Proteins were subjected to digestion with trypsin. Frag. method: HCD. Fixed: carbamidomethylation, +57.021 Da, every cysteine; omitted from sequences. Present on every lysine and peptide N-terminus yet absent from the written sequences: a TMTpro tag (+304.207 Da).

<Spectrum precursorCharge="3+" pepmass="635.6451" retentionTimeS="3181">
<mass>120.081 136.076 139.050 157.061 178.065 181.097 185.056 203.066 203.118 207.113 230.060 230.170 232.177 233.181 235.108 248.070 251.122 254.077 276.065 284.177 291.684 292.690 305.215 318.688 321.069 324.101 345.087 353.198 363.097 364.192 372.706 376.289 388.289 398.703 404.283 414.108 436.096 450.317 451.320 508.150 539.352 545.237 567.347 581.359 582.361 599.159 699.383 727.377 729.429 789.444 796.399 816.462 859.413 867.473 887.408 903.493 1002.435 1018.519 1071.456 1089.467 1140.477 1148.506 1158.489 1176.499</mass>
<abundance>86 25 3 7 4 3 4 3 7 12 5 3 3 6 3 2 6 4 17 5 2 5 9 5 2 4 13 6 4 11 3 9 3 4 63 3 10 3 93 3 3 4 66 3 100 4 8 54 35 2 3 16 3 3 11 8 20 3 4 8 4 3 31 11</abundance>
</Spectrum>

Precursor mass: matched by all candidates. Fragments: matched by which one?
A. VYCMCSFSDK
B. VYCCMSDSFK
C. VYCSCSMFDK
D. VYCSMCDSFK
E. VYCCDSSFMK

It's E: VYCCDSSFMK. b and y ions with a match: 4 for A, 6 for B, 4 for C, 4 for D and 14 for E.

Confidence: 99%
What each peak is: imm F 120.081, imm Y 136.076, internal DS-H2O 185.056, internal DS 203.066, internal SF-CO 207.113, internal SF 235.108, internal CD-CO 248.070, internal CD 276.065, y2 2+ 291.684, cleaved tag 305.215, internal CC 321.069, internal YC 324.101, internal CDS-H2O 345.087, internal CDS 363.097, a1 376.289, b1 404.283, internal CCD 436.096, y1 451.320, a2 539.352, b2 567.347, y2 582.361, internal YCCD 599.159, a3 699.383, b3 727.377, y3 729.429, y4 816.462, a4 859.413, b4 887.408, y5 903.493, b5 1002.435, y6 1018.519, b6-H2O 1071.456, b6 1089.467, a7 1148.506, b7-H2O 1158.489, b7 1176.499